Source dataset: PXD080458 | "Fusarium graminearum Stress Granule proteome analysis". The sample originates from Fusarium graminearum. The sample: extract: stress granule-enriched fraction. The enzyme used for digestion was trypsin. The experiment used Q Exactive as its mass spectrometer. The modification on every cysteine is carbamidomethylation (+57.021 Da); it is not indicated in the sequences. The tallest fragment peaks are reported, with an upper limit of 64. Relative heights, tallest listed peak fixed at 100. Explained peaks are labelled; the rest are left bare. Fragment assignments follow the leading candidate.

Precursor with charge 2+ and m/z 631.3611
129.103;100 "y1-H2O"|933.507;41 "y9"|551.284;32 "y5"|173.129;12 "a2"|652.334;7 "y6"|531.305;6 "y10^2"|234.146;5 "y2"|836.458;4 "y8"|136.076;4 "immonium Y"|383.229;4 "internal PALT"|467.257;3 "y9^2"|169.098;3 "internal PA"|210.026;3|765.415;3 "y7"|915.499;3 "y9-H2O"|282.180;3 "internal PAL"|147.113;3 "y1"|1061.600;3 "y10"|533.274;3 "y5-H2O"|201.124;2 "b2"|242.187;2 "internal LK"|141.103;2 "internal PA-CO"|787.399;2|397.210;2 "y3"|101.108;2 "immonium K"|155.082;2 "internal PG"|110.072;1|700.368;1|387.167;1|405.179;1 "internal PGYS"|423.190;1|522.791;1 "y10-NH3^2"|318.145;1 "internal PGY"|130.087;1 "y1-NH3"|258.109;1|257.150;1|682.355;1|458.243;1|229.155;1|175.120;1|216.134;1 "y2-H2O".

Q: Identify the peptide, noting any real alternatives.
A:
- SLKPALTPGYSK: very strong, 99%

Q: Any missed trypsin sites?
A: No missed cleavages.

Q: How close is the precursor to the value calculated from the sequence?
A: The calculated m/z equals 631.3612; accordingly, the error equals -0.1 ppm.

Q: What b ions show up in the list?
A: b2.

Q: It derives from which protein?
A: Uncharacterized protein (FUG_LOCUS477522, A0A4E9EII6, Gibberella zeae), residues 309 to 320.